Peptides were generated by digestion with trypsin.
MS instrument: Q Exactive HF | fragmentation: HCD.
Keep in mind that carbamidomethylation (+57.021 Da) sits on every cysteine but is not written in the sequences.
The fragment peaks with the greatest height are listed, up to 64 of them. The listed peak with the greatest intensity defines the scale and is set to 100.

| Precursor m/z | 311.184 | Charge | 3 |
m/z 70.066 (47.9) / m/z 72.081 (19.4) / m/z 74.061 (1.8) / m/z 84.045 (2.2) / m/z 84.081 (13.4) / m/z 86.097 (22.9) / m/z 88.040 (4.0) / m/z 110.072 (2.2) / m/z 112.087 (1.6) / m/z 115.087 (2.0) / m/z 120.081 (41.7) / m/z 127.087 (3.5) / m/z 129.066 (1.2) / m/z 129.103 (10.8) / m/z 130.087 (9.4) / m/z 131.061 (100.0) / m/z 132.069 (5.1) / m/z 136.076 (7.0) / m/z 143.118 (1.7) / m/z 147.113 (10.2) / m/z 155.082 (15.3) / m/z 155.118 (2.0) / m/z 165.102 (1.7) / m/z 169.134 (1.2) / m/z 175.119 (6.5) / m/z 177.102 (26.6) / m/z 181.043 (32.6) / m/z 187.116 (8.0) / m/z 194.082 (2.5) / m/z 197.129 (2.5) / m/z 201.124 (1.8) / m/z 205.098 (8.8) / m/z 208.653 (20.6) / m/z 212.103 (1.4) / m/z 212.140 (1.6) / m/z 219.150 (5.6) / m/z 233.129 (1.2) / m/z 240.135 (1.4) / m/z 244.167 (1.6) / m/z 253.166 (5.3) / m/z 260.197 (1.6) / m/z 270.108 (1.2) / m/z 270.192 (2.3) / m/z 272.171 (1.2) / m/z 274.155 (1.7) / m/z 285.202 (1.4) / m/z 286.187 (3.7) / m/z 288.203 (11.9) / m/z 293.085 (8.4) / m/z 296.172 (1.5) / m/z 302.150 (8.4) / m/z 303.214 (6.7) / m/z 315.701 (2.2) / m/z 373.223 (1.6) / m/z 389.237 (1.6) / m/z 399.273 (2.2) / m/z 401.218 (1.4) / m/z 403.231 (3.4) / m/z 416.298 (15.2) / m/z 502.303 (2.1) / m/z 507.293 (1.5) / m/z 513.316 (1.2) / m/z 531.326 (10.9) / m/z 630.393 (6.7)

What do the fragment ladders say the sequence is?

The precursor's neutral mass is 930.530 Da, given m/z 311.184 and charge 3+.

y ladder, starting at 19.018 for water plus a proton, read from the C-terminus:
y1 147.113: +128.095 = K
y2 303.214: +156.101 = R
y3 416.298: +113.084 = L/I
y4 531.326: +115.028 = D
y5 630.393: +99.067 = V
From the end of the y ladder to the whole peptide (MH+): 301.14 = a gap, left open

The b ladder begins at 1.007 (a proton) and is read from the N-terminus:
b2 155.082: +154.075 = possibly G + P (order not shown)
b3 302.150: +147.068 = F
b4 401.218: +99.068 = V

Putting the steps together: <154.075>FVDLRK. This is not a full sequence. Read L as L or I.

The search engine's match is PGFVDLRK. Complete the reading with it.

154.075 Da is PG, whose residues add up to 154.074.
Whole peptide: calculated 930.529 Da, measured 930.530.

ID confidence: firm
Assigned peaks: 70.07 = imm. P, 72.08 = imm. V, 74.06 = y1^2, 84.08 = imm. K-NH3, 86.10 = imm. L/I, 88.04 = imm. D, 112.09 = imm. R-NH3, 120.08 = imm. F, 127.09 = a2, 129.10 = y1-H2O, 130.09 = y1-NH3, 147.11 = y1, 155.08 = b2, 177.10 = int. GF-CO, 205.10 = int. GF, 208.65 = y3^2, 270.19 = int. LR, 274.16 = a3, 285.20 = y2-H2O, 286.19 = y2-NH3, 302.15 = b3, 303.21 = y2, 315.70 = y5^2, 373.22 = a4, 389.24 = y6^2, 399.27 = y3-NH3, 401.22 = b4, 416.30 = y3, 513.32 = y4-H2O, 531.33 = y4, 630.39 = y5